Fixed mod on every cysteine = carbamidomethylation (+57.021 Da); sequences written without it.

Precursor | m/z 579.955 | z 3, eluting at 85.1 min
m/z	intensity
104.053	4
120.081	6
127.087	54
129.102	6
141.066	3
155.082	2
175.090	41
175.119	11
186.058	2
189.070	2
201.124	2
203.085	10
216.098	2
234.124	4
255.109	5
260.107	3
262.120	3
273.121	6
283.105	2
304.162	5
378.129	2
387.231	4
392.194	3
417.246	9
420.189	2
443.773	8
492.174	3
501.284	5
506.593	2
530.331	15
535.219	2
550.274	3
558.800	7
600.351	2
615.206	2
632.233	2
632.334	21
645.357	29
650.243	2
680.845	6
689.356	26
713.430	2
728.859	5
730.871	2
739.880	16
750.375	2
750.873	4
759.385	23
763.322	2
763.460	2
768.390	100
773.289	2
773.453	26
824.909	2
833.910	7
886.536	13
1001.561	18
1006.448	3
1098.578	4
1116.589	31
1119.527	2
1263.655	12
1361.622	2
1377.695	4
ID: AMGTNFDDIKDILER, 99%
Chemical formula: C74H120N20O26S
Monoisotopic mass: 1736.8403 Da
Share of listed intensity explained: 82%
Bonds covered: 14 of 14
Neutral mass: 1736.843 Da
Residues whose order the peaks leave open: none
Identified fragments: 175.12 y1, 304.16 y2, 417.25 y3, 530.33 y4, 645.36 y5, 773.45 y6, 387.23 y6²⁺, 886.54 y7, 443.77 y7²⁺, 1001.56 y8, 501.28 y8²⁺, 1116.59 y9, 558.80 y9²⁺, 1263.66 y10, 632.33 y10²⁺, 1377.70 y11, 689.36 y11²⁺, 739.88 y12²⁺, 768.39 y13²⁺, 833.91 y14²⁺, 203.09 b2, 260.11 b3, 1098.58 y9-H2O, 680.85 y11-NH3²⁺, 730.87 y12-H2O²⁺, 759.39 y13-H2O²⁺, 824.91 y14-H2O²⁺, 175.09 a2, 189.07 MG internal, 216.10 TN internal, 234.12 NF-CO internal, 255.11 GTN-H2O internal, 262.12 NF internal, 273.12 GTN internal, 378.13 FDD internal, 420.19 GTNF internal, 492.17 NFDD internal, 104.05 immonium M, 120.08 immonium F

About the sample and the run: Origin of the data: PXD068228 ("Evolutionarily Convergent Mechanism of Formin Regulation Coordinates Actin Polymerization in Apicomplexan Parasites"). Species: Toxoplasma gondii ME49. The proteins had been digested by trypsin. The data come from Orbitrap Eclipse.